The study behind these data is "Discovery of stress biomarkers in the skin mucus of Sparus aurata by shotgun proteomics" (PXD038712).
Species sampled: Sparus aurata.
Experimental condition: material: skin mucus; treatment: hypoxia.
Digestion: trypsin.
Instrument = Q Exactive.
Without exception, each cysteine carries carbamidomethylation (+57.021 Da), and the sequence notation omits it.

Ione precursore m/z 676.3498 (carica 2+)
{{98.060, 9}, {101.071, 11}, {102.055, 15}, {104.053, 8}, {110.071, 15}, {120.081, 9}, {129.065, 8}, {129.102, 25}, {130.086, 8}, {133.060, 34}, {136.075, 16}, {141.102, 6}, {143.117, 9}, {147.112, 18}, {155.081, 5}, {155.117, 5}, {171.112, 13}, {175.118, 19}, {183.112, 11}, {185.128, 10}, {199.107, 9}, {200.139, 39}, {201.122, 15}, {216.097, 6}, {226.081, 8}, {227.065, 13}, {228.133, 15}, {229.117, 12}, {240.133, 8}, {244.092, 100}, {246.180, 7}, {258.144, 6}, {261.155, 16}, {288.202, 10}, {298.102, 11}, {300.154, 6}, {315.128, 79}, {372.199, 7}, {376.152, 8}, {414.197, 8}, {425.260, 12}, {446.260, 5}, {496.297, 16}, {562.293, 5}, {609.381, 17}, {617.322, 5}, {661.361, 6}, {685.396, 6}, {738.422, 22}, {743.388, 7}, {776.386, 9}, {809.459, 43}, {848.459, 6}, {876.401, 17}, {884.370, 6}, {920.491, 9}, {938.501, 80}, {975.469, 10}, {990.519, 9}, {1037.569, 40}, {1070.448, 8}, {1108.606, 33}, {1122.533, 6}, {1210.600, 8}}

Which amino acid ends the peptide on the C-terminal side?
Arginine (R)

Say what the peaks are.
101.071 is imm(Q) | 102.055 is imm(E) | 110.071 is imm(H) | 143.117 is int. AV-28 | 171.112 is int. AV | 175.118 is y1 | 185.128 is int. LA | 201.122 is int. VE-28 | 216.097 is a2 | 226.081 is b2-18 | 227.065 is b2-17 | 229.117 is int. VE | 244.092 is b2 | 288.202 is y2 | 298.102 is b3-17 | 300.154 is int. AVE | 315.128 is b3 | 414.197 is b4 | 425.260 is y3 | 496.297 is y4 | 609.381 is y5 | 738.422 is y6 | 809.459 is y7 | 920.491 is y8-18 | 938.501 is y8 | 1037.569 is y9 | 1108.606 is y10

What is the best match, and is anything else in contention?
1. DQAVEAELAHLR	99%

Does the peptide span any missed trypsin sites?
None present.

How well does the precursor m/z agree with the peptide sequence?
Computed m/z 676.3519, giving -3.1 ppm error.

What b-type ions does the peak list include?
b2, b3 and b4.

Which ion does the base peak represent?
The peak at m/z 244.092 comes from b2, that is, the first 2 residues (DQ), charge 1+.